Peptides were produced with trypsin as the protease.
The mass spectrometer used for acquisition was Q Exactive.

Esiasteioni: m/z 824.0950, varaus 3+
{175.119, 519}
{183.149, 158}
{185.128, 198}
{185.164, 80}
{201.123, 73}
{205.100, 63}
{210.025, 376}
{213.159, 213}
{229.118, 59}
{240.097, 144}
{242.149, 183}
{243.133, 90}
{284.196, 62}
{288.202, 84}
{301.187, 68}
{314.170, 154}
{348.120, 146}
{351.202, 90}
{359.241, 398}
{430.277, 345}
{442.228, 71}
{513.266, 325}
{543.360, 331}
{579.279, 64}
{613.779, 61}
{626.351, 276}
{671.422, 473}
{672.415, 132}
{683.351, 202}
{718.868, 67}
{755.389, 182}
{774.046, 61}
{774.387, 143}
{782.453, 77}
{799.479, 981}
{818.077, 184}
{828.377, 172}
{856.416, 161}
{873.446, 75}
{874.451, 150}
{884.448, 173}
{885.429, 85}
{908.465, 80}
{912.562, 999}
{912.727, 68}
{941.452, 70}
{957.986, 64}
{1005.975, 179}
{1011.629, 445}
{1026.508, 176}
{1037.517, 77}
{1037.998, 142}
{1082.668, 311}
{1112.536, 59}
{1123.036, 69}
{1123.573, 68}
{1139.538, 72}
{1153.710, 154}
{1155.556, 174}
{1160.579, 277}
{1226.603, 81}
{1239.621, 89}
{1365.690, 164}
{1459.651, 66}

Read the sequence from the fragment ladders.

Neutral mass 2469.263 Da (precursor m/z 824.0950, 3+).

Series: y; read from: C-terminus; start: water plus a proton (19.018):
y1 175.119: +156.101 = R
y2 288.202: +113.083 = L/I
y3 359.241: +71.039 = A
y4 430.277: +71.036 = A
y5 543.360: +113.083 = L/I
y6 671.422: +128.062 = Q
y7 799.479: +128.057 = Q
y8 912.562: +113.083 = L/I
y9 1011.629: +99.067 = V
y10 1082.668: +71.039 = A
y11 1153.710: +71.042 = A
From the last y ion to the whole peptide (MH+): 1316.56 = a stretch that the mass alone does not identify

Reading the b ions from the N-terminus, with a proton (1.007) as the start:
b2 185.128: +184.121 = a mass that would fit A + L/I
b3 314.170: +129.042 = E
b4 442.228: +128.058 = Q
b5 513.266: +71.038 = A
b6 626.351: +113.085 = L/I
b7 755.389: +129.038 = E
b 941.452: +186.063 = a mass that would fit W, or A + D, or E + G

The complement of y 1153.710 lies 376.12 from b 941.452: a stretch that the mass alone does not identify

That gives [gap 184.121]EQALE[gap 186.063][gap 376.12]AAVLQQLAALR; these steps do not settle the rest. Any L could be I.

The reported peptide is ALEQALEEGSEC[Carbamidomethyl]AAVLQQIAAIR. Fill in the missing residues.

184.121 Da is AL, whose residues add up to 184.121.
186.063 Da is EG, whose residues add up to 186.064.
376.12 Da is SEC[Carbamidomethyl], whose residues add up to 376.105.
Its calculated mass is 2469.253 Da, and the precursor gives 2469.263.

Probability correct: 0.99
Peaks accounted for: y1 at 175.12, y2 at 288.20, y3 at 359.24, y4 at 430.28, y5 at 543.36, y6 at 671.42, y7 at 799.48, y8 at 912.56, y9 at 1011.63, y10 at 1082.67, y11 at 1153.71, b2 at 185.13, b3 at 314.17, b4 at 442.23, b5 at 513.27, b6 at 626.35, b7 at 755.39, b9 at 941.45, y7-17 at 782.45, int(VL-28) at 185.16, int(VL) at 213.16, int(LQ) at 242.15, int(LE) at 243.13, int(AVL) at 284.20